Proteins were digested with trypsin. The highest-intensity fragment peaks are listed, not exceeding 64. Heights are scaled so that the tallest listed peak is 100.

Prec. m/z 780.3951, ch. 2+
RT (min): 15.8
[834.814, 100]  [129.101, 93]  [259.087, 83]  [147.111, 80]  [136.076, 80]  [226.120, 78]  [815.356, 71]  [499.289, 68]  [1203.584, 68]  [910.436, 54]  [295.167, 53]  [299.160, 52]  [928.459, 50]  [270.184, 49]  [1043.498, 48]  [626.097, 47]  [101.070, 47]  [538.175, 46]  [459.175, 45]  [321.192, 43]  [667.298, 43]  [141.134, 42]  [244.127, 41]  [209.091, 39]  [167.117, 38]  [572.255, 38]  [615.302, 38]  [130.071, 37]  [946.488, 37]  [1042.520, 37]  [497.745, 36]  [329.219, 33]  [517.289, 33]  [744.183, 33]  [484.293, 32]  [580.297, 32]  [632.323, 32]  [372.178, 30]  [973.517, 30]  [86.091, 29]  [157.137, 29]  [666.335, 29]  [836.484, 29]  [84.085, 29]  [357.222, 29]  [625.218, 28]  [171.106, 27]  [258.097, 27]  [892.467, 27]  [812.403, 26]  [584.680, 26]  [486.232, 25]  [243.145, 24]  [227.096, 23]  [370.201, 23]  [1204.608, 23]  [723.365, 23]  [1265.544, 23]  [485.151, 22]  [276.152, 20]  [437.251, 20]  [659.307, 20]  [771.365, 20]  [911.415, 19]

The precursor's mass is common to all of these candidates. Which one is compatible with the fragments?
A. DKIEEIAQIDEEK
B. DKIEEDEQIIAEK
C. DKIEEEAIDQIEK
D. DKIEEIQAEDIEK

It's C: DKIEEEAIDQIEK. How many b and y ions does each candidate match? 6 for A, 6 for B, 11 for C and 6 for D.

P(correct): 0.99
Peak assignments: [(129.101, "y1-H2O"), (147.111, "y1"), (226.120, "b2-H2O"), (815.356, "b7"), (499.289, "y4-H2O"), (1203.584, "y10"), (910.436, "b8-H2O"), (928.459, "b8"), (1043.498, "b9"), (101.070, "imm(Q)"), (459.175, "EEEA internal"), (244.127, "b2"), (615.302, "b5"), (329.219, "a3"), (517.289, "y4"), (632.323, "y5"), (372.178, "IEE internal"), (357.222, "b3"), (227.096, "b2-NH3"), (276.152, "y2"), (771.365, "p-H2O++"), (911.415, "b8-NH3")]